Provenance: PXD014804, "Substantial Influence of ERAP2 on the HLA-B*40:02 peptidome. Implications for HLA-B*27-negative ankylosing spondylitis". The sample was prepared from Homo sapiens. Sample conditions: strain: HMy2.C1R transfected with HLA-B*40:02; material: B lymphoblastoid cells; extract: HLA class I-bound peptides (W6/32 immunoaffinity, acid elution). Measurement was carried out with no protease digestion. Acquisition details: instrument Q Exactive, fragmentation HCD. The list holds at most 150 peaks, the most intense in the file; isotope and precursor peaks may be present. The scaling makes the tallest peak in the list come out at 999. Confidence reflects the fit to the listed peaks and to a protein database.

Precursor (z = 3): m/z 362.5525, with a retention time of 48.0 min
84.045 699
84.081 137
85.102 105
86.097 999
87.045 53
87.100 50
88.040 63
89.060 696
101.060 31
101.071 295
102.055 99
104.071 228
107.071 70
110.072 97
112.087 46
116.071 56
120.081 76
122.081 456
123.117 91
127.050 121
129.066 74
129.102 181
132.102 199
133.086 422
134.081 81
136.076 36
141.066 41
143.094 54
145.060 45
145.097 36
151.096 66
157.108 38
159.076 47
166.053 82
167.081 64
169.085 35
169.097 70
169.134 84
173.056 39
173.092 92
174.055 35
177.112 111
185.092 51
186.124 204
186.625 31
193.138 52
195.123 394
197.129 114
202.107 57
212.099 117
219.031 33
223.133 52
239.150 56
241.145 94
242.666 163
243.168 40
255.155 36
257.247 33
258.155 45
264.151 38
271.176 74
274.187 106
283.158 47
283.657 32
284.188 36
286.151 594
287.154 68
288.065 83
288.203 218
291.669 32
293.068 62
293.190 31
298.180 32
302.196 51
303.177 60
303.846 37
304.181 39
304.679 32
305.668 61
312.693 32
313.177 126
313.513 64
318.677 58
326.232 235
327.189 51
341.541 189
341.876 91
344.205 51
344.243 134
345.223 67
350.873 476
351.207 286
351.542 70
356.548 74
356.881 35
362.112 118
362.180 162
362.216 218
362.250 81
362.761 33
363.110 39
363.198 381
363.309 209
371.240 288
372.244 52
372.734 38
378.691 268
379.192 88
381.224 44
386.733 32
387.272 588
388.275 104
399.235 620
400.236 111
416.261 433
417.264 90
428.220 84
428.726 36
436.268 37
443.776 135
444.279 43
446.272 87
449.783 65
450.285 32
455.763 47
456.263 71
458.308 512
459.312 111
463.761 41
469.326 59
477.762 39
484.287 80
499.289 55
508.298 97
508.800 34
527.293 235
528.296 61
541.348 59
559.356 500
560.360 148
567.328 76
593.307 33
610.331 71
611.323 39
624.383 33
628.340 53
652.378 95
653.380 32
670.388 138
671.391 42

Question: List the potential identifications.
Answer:
#1 REIQTAVRL | near certain

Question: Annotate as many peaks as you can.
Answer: 132.102 (y1 +L); 288.203 (y2 +R); 387.272 (y3 +V); 458.308 (y4 +A); 559.356 (y5 +T); 286.151 (b2 +RE); 399.235 (b3 +I); 527.293 (b4 +Q); 264.151 (b4^2+); 628.340 (b5 +T); 271.176 (y2-17); 541.348 (y5-18); 670.388 (y6-17); 381.224 (b3-18); 610.331 (b5-18); 305.668 (b5-18^2+); 258.155 (a2); 371.240 (a3); 356.548 (p-18^3+); 84.045 (immonium E-18); 86.097 (immonium L/I); 101.071 (immonium Q); 102.055 (immonium E); 112.087 (immonium R-17); 87.100 (immonium L/I 13C); 287.154 (b2 13C); 356.881 (p-18^3+ 13C); 372.244 (a3 13C); 388.275 (y3 13C); 400.236 (b3 13C); 459.312 (y4 13C); 528.296 (b4 13C); 560.360 (y5 13C); 671.391 (y6-17 13C)

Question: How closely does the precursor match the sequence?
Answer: Since the calculated m/z is 362.5524, the error works out to +0.3 ppm.

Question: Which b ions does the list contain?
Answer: b2, b3, b4 and b5.

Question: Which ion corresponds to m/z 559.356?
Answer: m/z 559.356 = y5; the last 5 residues (TAVRL), charge 1+.